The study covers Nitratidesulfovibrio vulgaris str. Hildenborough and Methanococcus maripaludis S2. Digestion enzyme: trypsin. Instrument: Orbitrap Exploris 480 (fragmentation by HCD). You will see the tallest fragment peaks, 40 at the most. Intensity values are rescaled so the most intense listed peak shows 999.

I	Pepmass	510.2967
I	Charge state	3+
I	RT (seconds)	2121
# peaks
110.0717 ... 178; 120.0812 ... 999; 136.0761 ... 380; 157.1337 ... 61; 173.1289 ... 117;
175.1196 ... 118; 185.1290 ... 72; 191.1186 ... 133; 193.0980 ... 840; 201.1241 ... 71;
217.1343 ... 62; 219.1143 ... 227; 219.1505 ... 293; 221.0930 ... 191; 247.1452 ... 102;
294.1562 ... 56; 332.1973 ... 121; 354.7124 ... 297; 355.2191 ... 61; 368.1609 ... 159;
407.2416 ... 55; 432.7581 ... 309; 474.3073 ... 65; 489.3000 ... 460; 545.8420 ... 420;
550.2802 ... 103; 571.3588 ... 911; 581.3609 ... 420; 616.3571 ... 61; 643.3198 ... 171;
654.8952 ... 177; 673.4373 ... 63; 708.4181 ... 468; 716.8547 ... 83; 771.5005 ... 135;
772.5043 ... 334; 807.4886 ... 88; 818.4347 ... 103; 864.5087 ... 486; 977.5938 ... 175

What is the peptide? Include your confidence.
  GYFALLGVHPSLVR (firm)

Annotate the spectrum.
120.0812: F immonium | 571.3588: y5+ | 193.0980: a2+ | 864.5087: y8+ | 708.4181: y6+ | 489.3000: y9++ | 545.8420: y10++ | 581.3609: y11++ | 136.0761: Y immonium | 432.7581: y8++ | 354.7124: y6++ | 219.1143: int(FA) | 221.0930: b2+ | 110.0717: H immonium | 654.8952: y12++ | 977.5938: y9+ | 368.1609: b3+ | 191.1186: int(FA-CO) | 332.1973: int(FAL) | 175.1196: y1+ | 173.1289: int(SL-CO) | 807.4886: y7+ | 185.1290: int(AL) | 201.1241: int(SL) | 474.3073: y4+ | 157.1337: int(AL-CO) | 294.1562: int(GVH) | 407.2416: int(LGVH)

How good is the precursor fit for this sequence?
That is an error of +7.9 ppm, since the calculated m/z is 510.2927.

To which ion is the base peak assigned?
m/z 120.0812 represents F immonium, namely the immonium ion of phenylalanine.

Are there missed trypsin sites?
Missed cleavages: none.

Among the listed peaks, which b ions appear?
b2 and b3.